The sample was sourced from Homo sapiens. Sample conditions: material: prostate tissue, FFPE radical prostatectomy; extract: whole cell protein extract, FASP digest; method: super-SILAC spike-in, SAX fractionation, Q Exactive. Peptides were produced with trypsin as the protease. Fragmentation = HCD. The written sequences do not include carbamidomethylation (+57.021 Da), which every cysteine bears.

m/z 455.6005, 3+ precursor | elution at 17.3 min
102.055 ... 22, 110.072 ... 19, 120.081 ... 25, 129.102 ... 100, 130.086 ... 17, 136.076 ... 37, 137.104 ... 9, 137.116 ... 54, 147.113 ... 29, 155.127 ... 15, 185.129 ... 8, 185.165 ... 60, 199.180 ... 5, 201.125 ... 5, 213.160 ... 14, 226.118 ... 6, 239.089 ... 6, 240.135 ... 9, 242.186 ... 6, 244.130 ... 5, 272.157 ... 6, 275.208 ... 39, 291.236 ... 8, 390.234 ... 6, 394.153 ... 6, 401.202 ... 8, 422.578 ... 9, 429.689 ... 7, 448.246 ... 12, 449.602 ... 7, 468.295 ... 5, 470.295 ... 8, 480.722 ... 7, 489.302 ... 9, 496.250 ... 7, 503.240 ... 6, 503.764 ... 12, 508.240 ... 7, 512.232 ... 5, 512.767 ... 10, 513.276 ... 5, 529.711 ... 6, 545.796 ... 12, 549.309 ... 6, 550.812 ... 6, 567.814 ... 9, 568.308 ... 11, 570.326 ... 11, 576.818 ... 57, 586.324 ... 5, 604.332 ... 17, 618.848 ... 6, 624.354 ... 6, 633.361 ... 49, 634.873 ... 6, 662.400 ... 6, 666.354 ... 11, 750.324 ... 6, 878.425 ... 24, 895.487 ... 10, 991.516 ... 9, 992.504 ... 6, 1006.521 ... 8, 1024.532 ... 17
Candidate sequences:
* VLKEYKDVDKK: confident
Modified residues: none | Theoretical neutral mass: 1363.7711 Da | Error: +6.3 ppm | Matched intensity: 63% | Protein match: Adenylyl cyclase-associated protein 1 (CAP1, Q01518) | Taxon: Homo sapiens | Observed mass: 1363.780 Da
Fragment matches:
129.102 → y1-H2O
185.165 → a2
576.818 → y9++
633.361 → b5
275.208 → y2
136.076 → imm. Y
147.113 → y1
102.055 → imm. E
1024.532 → y8
604.332 → y5
130.086 → y1-NH3
213.160 → b2
545.796 → b9++
448.246 → y7++
503.764 → y8-H2O++
568.308 → y9-NH3++
895.487 → y7
512.767 → y8++
567.814 → y9-H2O++
489.302 → y4
422.578 → y10+++
470.295 → b4
1006.521 → y8-H2O
390.234 → y3
624.354 → y10-H2O++
242.186 → internal-LK
244.130 → internal-KD
586.324 → y5-H2O